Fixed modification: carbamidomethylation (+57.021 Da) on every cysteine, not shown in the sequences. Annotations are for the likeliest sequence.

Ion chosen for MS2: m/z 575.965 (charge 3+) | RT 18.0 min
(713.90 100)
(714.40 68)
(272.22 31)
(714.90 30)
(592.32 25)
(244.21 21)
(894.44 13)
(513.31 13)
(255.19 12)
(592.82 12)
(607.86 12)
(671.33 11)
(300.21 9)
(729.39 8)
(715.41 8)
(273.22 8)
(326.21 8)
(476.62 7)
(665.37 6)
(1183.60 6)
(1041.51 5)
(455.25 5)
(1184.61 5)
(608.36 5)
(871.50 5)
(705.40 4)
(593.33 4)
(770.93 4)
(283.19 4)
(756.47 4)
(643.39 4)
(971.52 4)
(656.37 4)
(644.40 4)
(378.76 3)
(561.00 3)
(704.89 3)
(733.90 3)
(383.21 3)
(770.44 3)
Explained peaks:
244.21  y2 +PK
643.39  y5 +RQD
756.47  y6 +I
378.76  y6(2+)
871.50  y7 +D
607.86  y10(2+) +LET
665.37  y11(2+) +D
713.90  y12(2+) +P
770.44  y13(2+) +L
300.21  b2 +WL
656.37  y11-H2O(2+)
704.89  y12-H2O(2+)
272.22  a2
Peptide: WLPDLETDIRQDPK [99%]
Modified residues: none
Molecular formula: C77H120N20O25
Monoisotopic mass: 1724.8733 Da
Matched intensity: 42%
Backbone bonds with an ion: 8 of 13
Protein: Vacuolar transporter chaperone complex subunit 2 (VTC2, P43585)
Location: 543-556
Termini: one end was not made by the enzyme

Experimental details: Organism(s): Saccharomyces cerevisiae. Label-free proteomics of vacuoles isolated from wild-type and vps35Δ (retromer-deficient) Saccharomyces cerevisiae BY4741 cells harvested at stationary phase. The aim is to identify retromer cargoes that accumulate on vacuoles when retromer fails and that promote vacuolar membrane curvature linked to lipid droplet degradation. Recorded for this sample: strain: BY4741; material: isolated vacuoles; genotype: wild type; time: stationary phase. Proteolytic enzyme: trypsin. Fragment masses are of low resolution, good to about 0.5 m/z.